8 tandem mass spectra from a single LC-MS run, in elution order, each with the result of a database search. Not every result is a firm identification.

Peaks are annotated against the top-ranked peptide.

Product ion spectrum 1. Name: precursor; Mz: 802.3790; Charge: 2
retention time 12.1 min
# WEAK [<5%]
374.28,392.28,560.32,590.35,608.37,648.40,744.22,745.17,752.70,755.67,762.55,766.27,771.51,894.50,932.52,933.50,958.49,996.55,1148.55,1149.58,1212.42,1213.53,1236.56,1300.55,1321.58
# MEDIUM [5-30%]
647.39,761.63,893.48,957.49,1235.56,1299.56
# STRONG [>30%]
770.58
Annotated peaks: {"647.39": "y7", "392.28": "b1 +[iTRAQ8plex]-S", "608.37": "b3 +SE", "957.49": "b6 +SM[Oxidation]D", "590.35": "b3-H2O", "1299.56": "b11-NH3", "648.40": "y7 iso1", "958.49": "b6 iso1", "1300.55": "b11-NH3 iso1"}
Best candidate: [iTRAQ8plex]-SSESM[Oxidation]DSGAGSIR (90%)
Bonds covered: 3 of 12 | Neutral mass: 1602.743 Da | Specificity: one end was not made by the enzyme

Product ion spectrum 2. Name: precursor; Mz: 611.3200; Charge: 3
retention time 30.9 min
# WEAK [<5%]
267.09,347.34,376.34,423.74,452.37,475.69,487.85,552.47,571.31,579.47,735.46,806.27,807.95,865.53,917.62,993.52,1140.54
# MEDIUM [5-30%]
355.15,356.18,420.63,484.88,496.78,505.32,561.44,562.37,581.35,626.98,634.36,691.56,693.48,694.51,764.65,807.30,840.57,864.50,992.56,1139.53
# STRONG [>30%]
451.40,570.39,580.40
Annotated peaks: {"451.40": "y1 +K[iTRAQ8plex]", "580.40": "y2 +E", "693.48": "y3 +I", "347.34": "y3^2", "840.57": "y4 +M[Oxidation]", "484.88": "y5^2 +Q", "376.34": "b1 +[iTRAQ8plex]-A", "505.32": "b2 +E", "634.36": "b3 +E", "735.46": "b4 +T", "864.50": "b5 +E", "992.56": "b6 +Q", "496.78": "b6^2", "1139.53": "b7 +M[Oxidation]", "570.39": "b7^2", "626.98": "b8^2 +I", "691.56": "b9^2 +E", "423.74": "b5-H2O^2", "487.85": "b6-H2O^2", "561.44": "b7-H2O^2", "452.37": "y1 iso1", "581.35": "y2 iso1", "694.51": "y3 iso1", "865.53": "b5 iso1", "993.52": "b6 iso1", "1140.54": "b7 iso1"}
Best candidate: [iTRAQ8plex]-AEETEQM[Oxidation]IEK[iTRAQ8plex] (99%)
Bonds covered: 9 of 9 | Neutral mass: 1830.938 Da

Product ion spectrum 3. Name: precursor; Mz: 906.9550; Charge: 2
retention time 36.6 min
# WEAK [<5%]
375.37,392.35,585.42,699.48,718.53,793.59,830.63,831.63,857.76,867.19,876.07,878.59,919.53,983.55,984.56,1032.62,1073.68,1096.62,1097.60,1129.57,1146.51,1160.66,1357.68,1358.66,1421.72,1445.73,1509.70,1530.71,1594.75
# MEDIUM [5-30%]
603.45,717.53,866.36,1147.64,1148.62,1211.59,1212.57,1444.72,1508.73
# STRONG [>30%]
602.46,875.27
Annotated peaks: {"375.37": "y3 +ISR", "602.46": "y5 +NI", "717.53": "y6 +N[Deamidated]", "830.63": "y7 +L", "392.35": "b1 +[iTRAQ8plex]-S", "983.55": "b7", "1096.62": "b8 +L", "1211.59": "b9 +N[Deamidated]", "585.42": "y5-NH3", "699.48": "y6-H2O", "603.45": "y5 iso1", "718.53": "y6 iso1", "831.63": "y7 iso1", "984.56": "b7 iso1", "1097.60": "b8 iso1", "1212.57": "b9 iso1"}
Best candidate: [iTRAQ8plex]-SGGM[Oxidation]SNELN[Deamidated]NIISR (98%)
Bonds covered: 5 of 13 | Neutral mass: 1811.895 Da

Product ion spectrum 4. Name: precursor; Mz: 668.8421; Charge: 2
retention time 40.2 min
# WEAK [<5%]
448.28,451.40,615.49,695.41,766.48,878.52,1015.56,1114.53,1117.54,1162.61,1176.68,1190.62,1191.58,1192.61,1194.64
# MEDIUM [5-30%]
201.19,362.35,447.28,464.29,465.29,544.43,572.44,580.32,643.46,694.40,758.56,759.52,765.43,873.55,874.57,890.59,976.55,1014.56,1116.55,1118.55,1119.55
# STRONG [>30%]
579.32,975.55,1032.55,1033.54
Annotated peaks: {"464.29": "y3 +W[Dioxidation]AR", "579.32": "y4 +D", "694.40": "y5 +D", "765.43": "y6 +A", "878.52": "y7 +L", "975.55": "y8 +P", "362.35": "b1 +[iTRAQ8plex]-G", "572.44": "b3 +PL", "643.46": "b4 +A", "758.56": "b5 +D", "873.55": "b6 +D", "1162.61": "b8 +W[Dioxidation]A", "447.28": "y3-NH3", "544.43": "a3", "615.49": "a4", "448.28": "y3-NH3 iso1", "465.29": "y3 iso1", "580.32": "y4 iso1", "695.41": "y5 iso1", "759.52": "b5 iso1", "766.48": "y6 iso1", "874.57": "b6 iso1", "976.55": "y8 iso1"}
Best candidate: [iTRAQ8plex]-GPLADDW[Dioxidation]AR (90%)
Bonds covered: 7 of 8 | Neutral mass: 1335.670 Da

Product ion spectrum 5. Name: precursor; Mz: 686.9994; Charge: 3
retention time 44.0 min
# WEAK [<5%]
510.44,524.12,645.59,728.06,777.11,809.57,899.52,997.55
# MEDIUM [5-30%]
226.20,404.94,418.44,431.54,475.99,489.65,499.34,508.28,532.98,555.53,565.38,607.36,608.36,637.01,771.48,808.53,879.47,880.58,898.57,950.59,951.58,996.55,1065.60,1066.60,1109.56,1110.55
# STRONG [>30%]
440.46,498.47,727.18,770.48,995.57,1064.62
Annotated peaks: {"508.28": "y3 +W[Dioxidation]DR", "607.36": "y4 +V", "770.48": "y5 +Y", "898.57": "y6 +Q", "995.57": "y7 +P", "498.47": "y7^2", "1109.56": "y8 +N", "555.53": "y8^2", "418.44": "b1 +[iTRAQ8plex]-I", "565.38": "b2 +M[Oxidation]", "808.53": "b4 +DQ", "404.94": "b4^2", "879.47": "b5 +A", "440.46": "b5^2", "950.59": "b6 +A", "475.99": "b6^2", "1064.62": "b7 +N", "532.98": "b7^2", "645.59": "b9^2 +PQ", "727.18": "b10^2 +Y", "608.36": "y4 iso1", "771.48": "y5 iso1", "809.57": "b4 iso1", "880.58": "b5 iso1", "899.52": "y6 iso1", "951.58": "b6 iso1", "996.55": "y7 iso1", "1065.60": "b7 iso1", "1110.55": "y8 iso1"}
Best candidate: [iTRAQ8plex]-IM[Oxidation]DQAANPQYVW[Dioxidation]DR (85%)
Bonds covered: 10 of 13 | Neutral mass: 2057.976 Da

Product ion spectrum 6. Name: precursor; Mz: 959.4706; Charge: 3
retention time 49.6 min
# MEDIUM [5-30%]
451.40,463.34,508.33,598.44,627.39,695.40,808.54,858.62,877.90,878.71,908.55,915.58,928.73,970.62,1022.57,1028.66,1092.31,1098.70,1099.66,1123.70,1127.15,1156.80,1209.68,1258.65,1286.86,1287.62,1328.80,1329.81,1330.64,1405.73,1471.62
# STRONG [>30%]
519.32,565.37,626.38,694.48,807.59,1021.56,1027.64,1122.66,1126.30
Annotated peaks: {"451.40": "y1 +K[iTRAQ8plex]", "508.33": "y2 +G", "565.37": "y3 +G", "694.48": "y4 +E", "807.59": "y5 +L", "970.62": "y6 +Y", "1027.64": "y7 +G", "1098.70": "y8 +A", "1258.65": "y9 +C[Carbamidomethyl]", "1405.73": "y10 +F", "877.90": "y13^2 +SN[Deamidated]M[Oxidation]", "928.73": "y14^2 +T", "1126.30": "y18^2", "463.34": "b2 +[iTRAQ8plex]-SA", "626.38": "b3 +Y", "908.55": "b6 +PGQ", "1021.56": "b7 +I", "1122.66": "b8 +T", "1209.68": "b9 +S", "1471.62": "b11 +N[Deamidated]M[Oxidation]", "1092.31": "b17^2", "1156.80": "b18^2 +E", "598.44": "a3", "627.39": "b3 iso1", "695.40": "y4 iso1", "808.54": "y5 iso1", "1022.57": "b7 iso1", "1028.66": "y7 iso1", "1099.66": "y8 iso1", "1123.70": "b8 iso1"}
Best candidate: [iTRAQ8plex]-SAYPGQITSN[Deamidated]M[Oxidation]FC[Carbamidomethyl]AGYLEGGK[iTRAQ8plex] (95%)
Bonds covered: 16 of 20 | Neutral mass: 2875.390 Da

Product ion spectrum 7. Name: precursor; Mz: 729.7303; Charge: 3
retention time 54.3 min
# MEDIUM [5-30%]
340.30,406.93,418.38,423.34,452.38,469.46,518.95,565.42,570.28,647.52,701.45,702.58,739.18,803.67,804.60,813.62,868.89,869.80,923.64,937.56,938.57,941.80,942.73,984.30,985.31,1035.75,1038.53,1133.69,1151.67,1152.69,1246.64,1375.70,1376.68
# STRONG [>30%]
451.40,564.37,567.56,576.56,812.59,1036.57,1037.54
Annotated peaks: {"451.40": "y1 +K[iTRAQ8plex]", "564.37": "y2 +I", "406.93": "y4^2 +TM[Oxidation]", "941.80": "y5 +E", "1151.67": "y7 +PL", "576.56": "y7^2", "418.38": "b1 +[iTRAQ8plex]-L", "937.56": "b5", "469.46": "b5^2", "1036.57": "b6 +V", "1133.69": "b7 +P", "567.56": "b7^2", "1246.64": "b8 +L", "1375.70": "b9 +E", "739.18": "b10^2 +T", "868.89": "b12^2 +M[Oxidation]I", "923.64": "y5-H2O", "701.45": "b4-H2O", "803.67": "b11-H2O^2", "518.95": "b6^2 or y6-H2O^2", "812.59": "y4 or b11^2", "452.38": "y1 iso1", "565.42": "y2 iso1", "938.57": "b5 iso1", "1037.54": "b6 iso1", "1152.69": "y7 iso1", "1376.68": "b9 iso1"}
Best candidate: [iTRAQ8plex]-LDEGW[Dioxidation]VPLETM[Oxidation]IK[iTRAQ8plex] (80%)
Neutral mass: 2186.169 Da

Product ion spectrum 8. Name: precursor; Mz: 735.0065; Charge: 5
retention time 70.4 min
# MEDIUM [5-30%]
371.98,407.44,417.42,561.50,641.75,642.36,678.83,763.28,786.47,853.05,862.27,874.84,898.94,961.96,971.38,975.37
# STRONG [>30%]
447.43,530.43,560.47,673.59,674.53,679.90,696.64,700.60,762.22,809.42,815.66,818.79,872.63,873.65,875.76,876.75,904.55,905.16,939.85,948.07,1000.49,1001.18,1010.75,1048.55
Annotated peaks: -
Best candidate: unassigned
Neutral mass: 3669.996 Da

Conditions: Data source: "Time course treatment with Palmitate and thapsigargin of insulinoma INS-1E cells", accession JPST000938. The sample was prepared from Rattus rattus. Conditions of this sample: material: INS-1E insulinoma cells; strain: INS-1E. Digested with trypsin. Tandem mass spectra were obtained on LTQ Orbitrap Velos by means of CID fragmentation. Low-resolution MS/MS; allow 0.5 m/z on fragment masses.